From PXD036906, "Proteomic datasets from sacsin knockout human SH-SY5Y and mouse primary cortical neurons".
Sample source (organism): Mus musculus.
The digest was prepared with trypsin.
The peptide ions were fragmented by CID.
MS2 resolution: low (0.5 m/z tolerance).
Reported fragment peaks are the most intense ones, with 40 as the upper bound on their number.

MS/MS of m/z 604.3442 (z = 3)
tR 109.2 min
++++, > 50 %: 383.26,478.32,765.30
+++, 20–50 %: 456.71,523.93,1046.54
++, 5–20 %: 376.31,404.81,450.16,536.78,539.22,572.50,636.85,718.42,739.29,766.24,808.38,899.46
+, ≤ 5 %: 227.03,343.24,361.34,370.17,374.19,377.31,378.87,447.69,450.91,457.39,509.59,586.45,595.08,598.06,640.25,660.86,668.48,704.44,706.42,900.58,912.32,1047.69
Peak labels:
y4++	383.26
y4	765.30
b7	1046.54
y5++	456.71
b7++	523.93
b10++	718.42
y1	376.31
b6	899.46
y2	539.22
b6++	450.16
b9++	636.85
y6++	536.78
b8++	572.50
b5	739.29
y4 isotope	766.24
y3	668.48
y5	912.32
b7 isotope	1047.69
b5-H2O++	361.34
y7++	586.45
b6 isotope	900.58
y1 isotope	377.31
b1	343.24
Match: [+229.1629]-IPLSVC[+57.0215]FPEYK[+229.1629] - 0.99
Modifications: a TMT 6/10/11-plex tag on the N-terminus, carbamidomethylation on C6 and a TMT 6/10/11-plex tag on K11 | Elemental formula: C80[13C]8H137N15[15N]2O21S | Calculated monoisotopic mass: 1810.0105 Da | Error: +0.2 ppm | Matched intensity: 80% | Bond coverage: 8 of 10 | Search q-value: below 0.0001 | Precursor neutral mass: 1810.011 Da